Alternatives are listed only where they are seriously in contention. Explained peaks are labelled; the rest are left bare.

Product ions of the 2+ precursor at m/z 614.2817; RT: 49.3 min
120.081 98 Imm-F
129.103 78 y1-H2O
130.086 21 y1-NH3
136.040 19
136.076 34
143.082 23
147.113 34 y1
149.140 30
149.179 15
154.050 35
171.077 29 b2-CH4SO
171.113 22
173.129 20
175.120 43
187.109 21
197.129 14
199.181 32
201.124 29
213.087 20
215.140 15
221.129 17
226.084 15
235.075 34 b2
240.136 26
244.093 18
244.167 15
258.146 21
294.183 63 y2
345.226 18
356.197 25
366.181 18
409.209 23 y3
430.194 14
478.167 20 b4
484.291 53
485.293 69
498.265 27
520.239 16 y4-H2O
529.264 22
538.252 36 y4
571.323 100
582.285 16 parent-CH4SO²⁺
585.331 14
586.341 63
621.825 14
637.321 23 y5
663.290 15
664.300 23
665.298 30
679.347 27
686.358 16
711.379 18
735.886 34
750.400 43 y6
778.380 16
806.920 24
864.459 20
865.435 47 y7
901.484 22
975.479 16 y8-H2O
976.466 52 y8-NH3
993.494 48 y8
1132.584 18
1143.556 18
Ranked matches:
1. SM(ox)QDLVEDFK (confident, 99%)
Modifications: oxidation on M2
Formula: C52H82N12O20S
Share of listed intensity explained: 37%
Bonds covered: 8 of 9
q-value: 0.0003

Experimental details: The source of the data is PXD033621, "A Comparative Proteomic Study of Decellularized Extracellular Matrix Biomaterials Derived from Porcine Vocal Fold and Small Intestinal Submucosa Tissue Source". The sample was sourced from Sus scrofa. Experimental condition: material: vocal fold; treatment: decellularized. For digestion, trypsin was used. Mass spectrometer used: Orbitrap Fusion.